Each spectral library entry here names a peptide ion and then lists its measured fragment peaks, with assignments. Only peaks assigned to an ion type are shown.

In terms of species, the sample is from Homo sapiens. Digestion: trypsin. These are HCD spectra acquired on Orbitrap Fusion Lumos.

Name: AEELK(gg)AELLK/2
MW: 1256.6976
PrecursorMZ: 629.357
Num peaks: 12
129.102 19 y(1)-H2O
130.085 27 y(1)-NH3
147.112 54 y(1)
173.092 70 a(2)
201.087 72 b(2)
260.196 26 y(2)
330.128 52 b(3)
520.311 35 y(8)-H2O++
573.365 61 y(5)
815.498 100 y(6)
928.579 53 y(7)
1057.626 89 y(8)
Certainty: confident, 99%

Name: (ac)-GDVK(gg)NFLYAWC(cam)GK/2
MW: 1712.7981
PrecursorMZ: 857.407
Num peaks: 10
159.091 28 W immonium
286.137 40 a(3)
314.135 33 b(3)
364.166 86 y(3)
550.251 51 y(4)
621.279 76 y(5)
784.345 70 y(6)
897.442 29 y(7)
1044.508 56 y(8)
1158.541 100 y(9)
Certainty: confident, 99%